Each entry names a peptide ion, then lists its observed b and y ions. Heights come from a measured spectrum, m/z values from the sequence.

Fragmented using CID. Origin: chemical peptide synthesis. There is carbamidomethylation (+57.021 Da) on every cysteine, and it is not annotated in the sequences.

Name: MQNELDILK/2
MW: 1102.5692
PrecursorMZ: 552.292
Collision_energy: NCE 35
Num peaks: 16
260.106 27 b2
260.197 27 y2
373.281 7 y3
374.149 4 b3
422.742 1 y7²⁺
486.772 14 y8²⁺
488.308 9 y4
503.192 7 b4
601.392 11 y5
616.276 2 b5
730.435 9 y6
731.303 9 b6
844.387 100 b7
844.477 100 y7
957.471 5 b8
972.536 8 y8

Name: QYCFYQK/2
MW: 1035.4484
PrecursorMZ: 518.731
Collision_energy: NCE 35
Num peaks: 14
147.113 2 y1
275.171 20 y2
292.129 10 b2
293.155 2 y4²⁺
373.171 38 y5²⁺
438.235 71 y3
452.160 2 b3
454.702 2 y6²⁺
585.303 100 y4
599.228 2 b4
745.334 63 y5
762.292 2 b5
890.350 4 b6
908.397 2 y6

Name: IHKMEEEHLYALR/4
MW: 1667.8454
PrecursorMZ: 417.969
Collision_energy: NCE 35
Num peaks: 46
127.087 1 b3³⁺
170.767 1 b4³⁺
175.119 1 y1
180.124 1 y3²⁺
190.126 1 b3²⁺
251.150 6 b2
255.646 1 b4²⁺
256.795 1 b6³⁺
261.655 2 y4²⁺
288.203 2 y2
299.809 1 b7³⁺
318.197 7 y5²⁺
320.168 1 b5²⁺
344.182 1 y8³⁺
345.496 5 b8³⁺
359.240 17 y3
379.245 1 b3
383.190 3 b9³⁺
384.689 1 b6²⁺
386.727 1 y6²⁺
387.196 1 y9³⁺
437.545 2 b10³⁺
449.210 1 b7²⁺
451.248 4 y7²⁺
461.224 6 b11³⁺
473.575 17 y11³⁺
510.286 1 b4
515.769 2 y8²⁺
517.740 29 b8²⁺
519.261 100 y12³⁺
522.303 20 y4
574.282 10 b9²⁺
580.291 2 y9²⁺
635.388 2 y5
639.328 1 b5
645.811 3 y10²⁺
691.332 1 b11²⁺
709.858 2 y11²⁺
768.371 1 b6
772.446 1 y6
897.413 1 b7
901.489 1 y7
1030.532 1 y8
1034.472 1 b8
1147.556 1 b9
1159.574 1 y9

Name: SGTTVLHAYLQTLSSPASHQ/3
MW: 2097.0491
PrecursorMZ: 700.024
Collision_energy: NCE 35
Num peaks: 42
221.606 1 y4²⁺
246.108 1 b3
270.132 1 y5²⁺
284.135 1 y2
313.648 1 y6²⁺
347.156 1 b4
348.687 1 b7²⁺
357.164 1 y7²⁺
371.167 2 y3
384.206 1 b8²⁺
413.706 1 y8²⁺
442.204 1 y4
446.225 1 b5
464.230 2 y9²⁺
465.738 1 b9²⁺
522.280 2 b10²⁺
528.259 1 y10²⁺
539.257 29 y5
559.309 1 b6
584.801 2 y11²⁺
626.289 25 y6
636.833 23 b12²⁺
693.375 1 b13²⁺
701.852 1 y13²⁺
713.321 100 y7
736.891 17 b14²⁺
767.405 1 b8
770.381 1 y14²⁺
826.405 7 y8
828.933 1 b16²⁺
876.457 1 y16²⁺
926.981 1 y17²⁺
927.453 5 y9
930.468 5 b9
977.505 2 y18²⁺
1043.552 6 b10
1055.512 1 y10
1168.596 1 y11
1171.611 4 b11
1272.658 1 b12
1385.742 1 b13
1472.774 1 b14

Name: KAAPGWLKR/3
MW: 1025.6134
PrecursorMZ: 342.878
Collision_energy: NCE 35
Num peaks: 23
136.092 1 b3²⁺
152.111 1 y2²⁺
175.119 5 y1
200.139 1 b2
208.653 6 y3²⁺
213.129 1 b5²⁺
271.176 1 b3
301.692 3 y4²⁺
303.214 11 y2
306.169 2 b6²⁺
330.203 2 y5²⁺
368.229 1 b4
378.729 47 y6²⁺
414.248 42 y7²⁺
416.298 11 y3
425.251 3 b5
426.758 1 b8²⁺
449.767 100 y8²⁺
602.377 1 y4
611.330 2 b6
659.399 1 y5
724.414 1 b7
756.452 2 y6

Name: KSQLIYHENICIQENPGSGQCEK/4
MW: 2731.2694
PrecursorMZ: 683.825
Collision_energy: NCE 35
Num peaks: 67
216.134 1 b2
276.155 1 y2
282.626 1 y4²⁺
285.684 1 b5²⁺
311.137 2 y5²⁺
344.193 1 b3
354.653 3 y6²⁺
367.216 1 b6²⁺
371.861 4 b9³⁺
383.163 2 y7²⁺
409.556 1 b10³⁺
431.690 73 y8²⁺
435.745 7 b7²⁺
436.186 7 y3
457.277 2 b4
462.899 7 b11³⁺
488.711 11 y9²⁺
500.267 1 b8²⁺
500.594 11 b12³⁺
543.280 16 b13³⁺
553.233 4 y10²⁺
557.288 2 b9²⁺
564.245 5 y4
570.361 3 b5
586.294 31 b14³⁺
613.830 14 b10²⁺
617.262 3 y11²⁺
621.266 16 y5
624.309 23 b15³⁺
656.660 12 b16³⁺
667.291 11 y17³⁺
673.804 4 y12²⁺
675.667 94 b17³⁺
693.845 32 b11²⁺
708.298 14 y6
721.646 1 y18³⁺
723.685 2 b19³⁺
733.424 2 b6
750.387 47 b12²⁺
753.819 2 y13²⁺
759.341 3 y19³⁺
765.320 11 y7
766.371 9 b20³⁺
797.035 2 y20³⁺
810.361 1 y14²⁺
814.417 65 b13²⁺
862.372 51 y8
862.729 51 b22³⁺
867.383 2 y15²⁺
868.732 2 y22³⁺
870.483 3 b7
878.938 40 b14²⁺
935.959 100 b15²⁺
976.415 7 y9
984.486 1 b16²⁺
999.526 1 b8
1000.433 1 y17²⁺
1012.997 1 b17²⁺
1056.513 1 b18²⁺
1085.023 1 b19²⁺
1105.458 4 y10
1113.569 1 b9
1138.507 1 y19²⁺
1226.653 1 b10
1302.594 1 y22²⁺
1386.683 1 b11
1499.767 1 b12

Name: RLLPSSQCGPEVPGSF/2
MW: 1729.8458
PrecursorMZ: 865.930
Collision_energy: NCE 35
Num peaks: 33
253.118 1 y2
270.192 1 b2
310.140 1 y3
383.277 7 b3
407.193 45 y4
471.745 1 b8²⁺
480.329 1 b4
500.256 1 b9²⁺
506.261 4 y5
567.361 1 b5
613.303 2 b11²⁺
635.304 1 y6
654.393 2 b6
662.838 8 b12²⁺
711.364 3 b13²⁺
732.356 3 y7
739.875 2 b14²⁺
782.452 4 b7
783.391 14 b15²⁺
789.378 3 y8
942.483 6 b8
949.408 2 y9
999.504 3 b9
1077.467 1 y10
1096.557 1 b10
1164.499 1 y11
1225.599 6 b11
1251.531 1 y12
1324.668 100 b12
1348.584 9 y13
1461.668 1 y14
1478.742 1 b14
1565.774 1 b15

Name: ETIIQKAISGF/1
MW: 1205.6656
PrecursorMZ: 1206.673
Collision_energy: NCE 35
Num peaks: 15
344.182 1 b3
423.224 4 y4
457.266 11 b4
494.261 2 y5
585.324 17 b5
622.356 20 y6
713.419 15 b6
750.414 11 y7
784.456 57 b7
863.499 11 y8
897.540 100 b8
976.583 6 y9
984.572 43 b9
1041.594 88 b10
1077.630 16 y10